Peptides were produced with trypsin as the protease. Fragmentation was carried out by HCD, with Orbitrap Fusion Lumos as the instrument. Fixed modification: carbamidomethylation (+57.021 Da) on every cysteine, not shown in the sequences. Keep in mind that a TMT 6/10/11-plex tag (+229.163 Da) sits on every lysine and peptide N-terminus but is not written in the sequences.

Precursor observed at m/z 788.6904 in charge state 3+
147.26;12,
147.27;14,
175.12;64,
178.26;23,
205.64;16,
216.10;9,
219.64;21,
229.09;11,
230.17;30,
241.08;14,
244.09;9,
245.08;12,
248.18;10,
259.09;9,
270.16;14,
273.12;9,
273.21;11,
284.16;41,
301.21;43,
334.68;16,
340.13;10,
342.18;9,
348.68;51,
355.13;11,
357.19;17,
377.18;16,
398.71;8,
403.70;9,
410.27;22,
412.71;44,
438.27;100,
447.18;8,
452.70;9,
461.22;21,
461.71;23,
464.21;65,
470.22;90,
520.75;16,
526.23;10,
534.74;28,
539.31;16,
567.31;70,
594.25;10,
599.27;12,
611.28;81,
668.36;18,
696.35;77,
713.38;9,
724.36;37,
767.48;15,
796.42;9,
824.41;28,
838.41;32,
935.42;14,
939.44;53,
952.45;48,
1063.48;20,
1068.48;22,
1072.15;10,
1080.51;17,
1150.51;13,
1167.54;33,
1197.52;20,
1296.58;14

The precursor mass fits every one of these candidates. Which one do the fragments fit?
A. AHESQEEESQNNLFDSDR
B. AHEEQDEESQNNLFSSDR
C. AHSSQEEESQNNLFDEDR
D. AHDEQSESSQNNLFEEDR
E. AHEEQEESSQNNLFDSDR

Which one? B, AHEEQDEESQNNLFSSDR.

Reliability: 99%
Labelled peaks: 175.12 = y1 | 377.18 = y3 | 464.21 = y4 | 611.28 = y5 | 724.36 = y6 | 838.41 = y7 | 952.45 = y8 | 1080.51 = y9 | 1167.54 = y10 | 1296.58 = y11 | 301.21 = b1 | 438.27 = b2 | 219.64 = b2(2+) | 567.31 = b3 | 284.16 = b3(2+) | 696.35 = b4 | 348.68 = b4(2+) | 824.41 = b5 | 412.71 = b5(2+) | 939.44 = b6 | 470.22 = b6(2+) | 1068.48 = b7 | 534.74 = b7(2+) | 1197.52 = b8 | 599.27 = b8(2+) | 273.12 = y2-17 | 447.18 = y4-17 | 594.25 = y5-17 | 935.42 = y8-17 | 1063.48 = y9-17 | 1150.51 = y10-17 | 403.70 = b5-18(2+) | 461.22 = b6-18(2+) | 461.71 = b6-17(2+) | 526.23 = b7-17(2+) | 273.21 = a1 | 410.27 = a2 | 539.31 = a3 | 668.36 = a4 | 796.42 = a5 | 216.10 = int SQ | 229.09 = int NN | 241.08 = int EE-18 | 244.09 = int QD | 245.08 = int DE | 259.09 = int EE | 342.18 = int NNL | 230.17 = intact tag